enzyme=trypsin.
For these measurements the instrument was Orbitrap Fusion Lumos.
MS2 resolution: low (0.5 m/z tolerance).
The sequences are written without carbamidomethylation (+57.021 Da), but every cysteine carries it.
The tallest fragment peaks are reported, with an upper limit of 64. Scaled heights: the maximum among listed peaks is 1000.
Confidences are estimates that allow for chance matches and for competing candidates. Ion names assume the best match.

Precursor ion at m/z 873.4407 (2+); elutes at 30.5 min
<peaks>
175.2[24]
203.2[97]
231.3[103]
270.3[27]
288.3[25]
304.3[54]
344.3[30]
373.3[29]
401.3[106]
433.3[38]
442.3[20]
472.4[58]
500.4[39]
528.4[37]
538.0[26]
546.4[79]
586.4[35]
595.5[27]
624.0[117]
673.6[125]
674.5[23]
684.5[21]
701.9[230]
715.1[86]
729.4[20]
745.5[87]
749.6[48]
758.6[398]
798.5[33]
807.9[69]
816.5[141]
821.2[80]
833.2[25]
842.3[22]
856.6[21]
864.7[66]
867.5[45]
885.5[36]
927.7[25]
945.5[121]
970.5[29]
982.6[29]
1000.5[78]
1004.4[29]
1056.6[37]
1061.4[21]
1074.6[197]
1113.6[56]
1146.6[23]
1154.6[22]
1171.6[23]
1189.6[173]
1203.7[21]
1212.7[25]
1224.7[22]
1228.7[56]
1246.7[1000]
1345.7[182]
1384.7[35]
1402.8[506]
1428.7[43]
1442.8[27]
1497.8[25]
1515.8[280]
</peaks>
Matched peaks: 175.2 y1 +R | 304.3 y2 +E | 433.3 y3 +E | 546.4 y4 +L | 674.5 y5 +K | 745.5 y6 +A | 816.5 y7 +A | 945.5 y8 +E | 1074.6 y9 +E | 538.0 y9^2+ | 1189.6 y10 +D | 595.5 y10^2+ | 1246.7 y11 +G | 624.0 y11^2+ | 1345.7 y12 +V | 673.6 y12^2+ | 1402.8 y13 +G | 701.9 y13^2+ | 1515.8 y14 +L | 758.6 y14^2+ | 807.9 y15^2+ +V | 231.3 b2 +MV | 344.3 b3 +L | 401.3 b4 +G | 500.4 b5 +V | 1442.8 b14 | 528.4 y4-H2O | 798.5 y7-H2O | 927.7 y8-H2O | 1056.6 y9-H2O | 1171.6 y10-H2O | 1228.7 y11-H2O | 1384.7 y13-H2O | 1497.8 y14-H2O | 203.2 a2 | 373.3 a4 | 472.4 a5
Plausible peptides:
- MVLGVGDEEAAKLEER | secure
Mods: none
Calculated monoisotopic mass: 1744.8665 Da
Mass error: +0.2 ppm
Intensity explained: 83%
Backbone bonds with an ion: 15 of 15
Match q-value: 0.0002
Precursor neutral mass: 1744.867 Da
Residues the ladder does not order: none